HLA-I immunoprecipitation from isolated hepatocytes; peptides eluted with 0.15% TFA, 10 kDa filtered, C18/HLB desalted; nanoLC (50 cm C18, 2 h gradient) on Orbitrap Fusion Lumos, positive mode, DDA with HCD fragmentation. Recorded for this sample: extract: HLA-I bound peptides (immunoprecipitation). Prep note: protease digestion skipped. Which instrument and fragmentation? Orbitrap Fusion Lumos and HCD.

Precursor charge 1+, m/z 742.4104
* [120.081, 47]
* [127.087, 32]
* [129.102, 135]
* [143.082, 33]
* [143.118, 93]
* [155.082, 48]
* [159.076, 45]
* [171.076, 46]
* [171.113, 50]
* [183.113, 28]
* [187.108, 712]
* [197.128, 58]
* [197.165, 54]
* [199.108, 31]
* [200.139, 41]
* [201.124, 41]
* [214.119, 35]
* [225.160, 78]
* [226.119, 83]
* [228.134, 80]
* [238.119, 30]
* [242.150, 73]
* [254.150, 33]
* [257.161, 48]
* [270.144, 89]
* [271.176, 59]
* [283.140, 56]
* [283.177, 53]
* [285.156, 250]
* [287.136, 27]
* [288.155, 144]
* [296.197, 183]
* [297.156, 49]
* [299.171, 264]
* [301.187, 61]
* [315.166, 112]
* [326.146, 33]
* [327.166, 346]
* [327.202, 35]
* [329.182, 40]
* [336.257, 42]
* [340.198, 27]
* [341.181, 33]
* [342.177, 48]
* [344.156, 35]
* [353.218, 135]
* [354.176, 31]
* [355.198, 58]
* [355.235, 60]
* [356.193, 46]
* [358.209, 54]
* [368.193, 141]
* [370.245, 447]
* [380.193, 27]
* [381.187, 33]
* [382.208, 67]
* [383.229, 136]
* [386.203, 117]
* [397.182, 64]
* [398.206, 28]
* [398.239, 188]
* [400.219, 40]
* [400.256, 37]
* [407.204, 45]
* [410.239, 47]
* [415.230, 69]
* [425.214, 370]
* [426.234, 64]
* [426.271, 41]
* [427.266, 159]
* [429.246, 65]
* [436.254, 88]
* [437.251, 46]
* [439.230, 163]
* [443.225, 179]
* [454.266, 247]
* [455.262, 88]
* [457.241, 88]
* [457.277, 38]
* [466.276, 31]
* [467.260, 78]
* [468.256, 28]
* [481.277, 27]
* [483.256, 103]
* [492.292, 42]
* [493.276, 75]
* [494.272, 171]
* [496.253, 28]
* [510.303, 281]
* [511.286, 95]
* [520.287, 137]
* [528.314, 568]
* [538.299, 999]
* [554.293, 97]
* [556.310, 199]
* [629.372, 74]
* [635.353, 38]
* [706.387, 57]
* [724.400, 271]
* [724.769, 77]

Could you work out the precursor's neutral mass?
Computed: 741.403 Da. Method: (m/z − 1.00728) × 1.

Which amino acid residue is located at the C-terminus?
Alanine, i.e. A.

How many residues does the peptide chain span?
Residue count: 9.

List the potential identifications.
GIAGVGTPA [near certain, 99%]

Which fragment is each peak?
143.118: a2 | 171.113: b2 | 187.108: y2 | 214.119: int(GVG) | 228.134: int(AGV) | 242.150: b3 | 270.144: y3-H2O | 271.176: a4 | 285.156: int(AGVG) | 288.155: y3 | 299.171: b4 | 315.166: int(GVGT) | 327.166: y4-H2O | 355.198: int(VGTP) | 370.245: a5 | 398.239: b5 | 426.234: y5-H2O | 427.266: a6 | 437.251: b6-H2O | 455.262: b6 | 483.256: y6-H2O | 528.314: a7 | 538.299: b7-H2O | 554.293: y7-H2O | 556.310: b7 | 635.353: b8-H2O | 724.400: precursor-H2O

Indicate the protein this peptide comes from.
Elastin (ELN, P15502), residues 294 to 302.

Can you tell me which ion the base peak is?
m/z 538.299 represents b7-H2O, namely the first 7 residues (GIAGVGT), charge 1+ after loss of water.

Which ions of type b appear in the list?
b2, b3, b4, b5, b6 and b7.